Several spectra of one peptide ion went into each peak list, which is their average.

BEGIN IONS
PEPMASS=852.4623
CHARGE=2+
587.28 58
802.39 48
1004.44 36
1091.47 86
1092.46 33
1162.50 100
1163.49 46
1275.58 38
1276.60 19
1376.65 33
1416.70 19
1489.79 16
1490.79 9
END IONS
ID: TILTLASSDSKPSDLR (0.99)
Monoisotopic mass: 1702.9101 Da
Matched intensity: 100%
Bonds covered: 9 of 15
Peak labels: [(587.28, "y5"), (802.39, "y7"), (1004.44, "y9"), (1091.47, "y10"), (1092.46, "y10 M+1"), (1162.50, "y11"), (1163.49, "y11 M+1"), (1275.58, "y12"), (1276.60, "y12 M+1"), (1376.65, "y13"), (1416.70, "b14"), (1489.79, "y14"), (1490.79, "y14 M+1")]

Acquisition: Taxonomy: Zea mays. Fragmentation used: HCD. The fragment scans are low resolution (about ±0.5 m/z).